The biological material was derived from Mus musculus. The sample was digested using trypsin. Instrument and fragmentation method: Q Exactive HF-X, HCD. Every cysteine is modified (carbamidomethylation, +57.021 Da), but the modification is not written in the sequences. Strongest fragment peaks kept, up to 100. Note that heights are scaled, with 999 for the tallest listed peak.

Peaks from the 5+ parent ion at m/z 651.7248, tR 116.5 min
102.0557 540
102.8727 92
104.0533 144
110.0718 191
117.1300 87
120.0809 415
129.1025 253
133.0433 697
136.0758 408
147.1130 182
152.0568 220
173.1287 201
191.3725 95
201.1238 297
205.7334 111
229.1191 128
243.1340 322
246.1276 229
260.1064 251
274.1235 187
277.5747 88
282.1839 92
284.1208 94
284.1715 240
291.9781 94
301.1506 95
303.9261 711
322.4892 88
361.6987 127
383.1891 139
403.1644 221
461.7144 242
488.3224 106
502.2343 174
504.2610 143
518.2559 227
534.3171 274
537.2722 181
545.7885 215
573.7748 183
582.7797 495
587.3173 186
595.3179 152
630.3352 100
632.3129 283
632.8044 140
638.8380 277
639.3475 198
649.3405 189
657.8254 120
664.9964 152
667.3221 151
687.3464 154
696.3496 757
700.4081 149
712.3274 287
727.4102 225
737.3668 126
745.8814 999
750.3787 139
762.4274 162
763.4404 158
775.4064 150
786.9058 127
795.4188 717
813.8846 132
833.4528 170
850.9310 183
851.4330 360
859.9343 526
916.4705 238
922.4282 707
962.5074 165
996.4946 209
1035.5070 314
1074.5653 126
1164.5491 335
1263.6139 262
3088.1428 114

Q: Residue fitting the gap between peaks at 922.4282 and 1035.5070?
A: For a gap of 113.0788, the match is leucine or isoleucine (L/I), with residue mass 113.0841.

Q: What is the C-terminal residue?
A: The residue is lysine (K).

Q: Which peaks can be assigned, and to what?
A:
147.1130,y1 +K
284.1715,y2 +H
534.3171,y4 +HI
649.3405,y5 +D
762.4274,y6 +I
833.4528,y7 +A
962.5074,y8 +E
545.7885,y9 2+ +Q
595.3179,y10 2+ +V
638.8380,y11 2+ +S
696.3496,y12 2+ +D
745.8814,y13 2+ +V
795.4188,y14 2+ +V
859.9343,y15 2+ +E
916.4705,y16 2+ +I
996.4946,y17 2+ +C
201.1238,b2 +SL
587.3173,b5 +RTE
750.3787,b6 +Y
922.4282,b8 +GD
461.7144,b8 2+
1035.5070,b9 +L
518.2559,b9 2+
1164.5491,b10 +E
582.7797,b10 2+
1263.6139,b11 +V
632.3129,b11 2+
712.3274,b12 2+ +C
129.1025,y1-H2O
537.2722,y9-NH3 2+
687.3464,y12-H2O 2+
737.3668,y13-NH3 2+
786.9058,y14-NH3 2+
850.9310,y15-H2O 2+
851.4330,y15-NH3 2+
573.7748,b10-H2O 2+
173.1287,a2
229.1191,DL internal
243.1340,LE internal
246.1276,CI-CO internal
260.1064,VC internal
274.1235,CI internal
403.1644,CIE internal
502.2343,LEVC internal
102.0557,E immonium
110.0718,H immonium
133.0433,C(cam) immonium
136.0758,Y immonium

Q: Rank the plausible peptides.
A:
  SLRTEYGDLEVCIEVVDSVQEAIDHIHK (0.99)

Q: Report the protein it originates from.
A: Delta-1-pyrroline-5-carboxylate synthase (Aldh18a1, Q9Z110), residues 663 to 690.

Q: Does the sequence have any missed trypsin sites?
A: Yes: after R3 (1 in all).

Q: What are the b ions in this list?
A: b2, b5, b6, b8, b9, b10, b11 and b12.

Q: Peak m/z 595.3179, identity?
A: That peak, m/z 595.3179, is y10 2+: the last 10 residues (VQEAIDHIHK), charge 2+.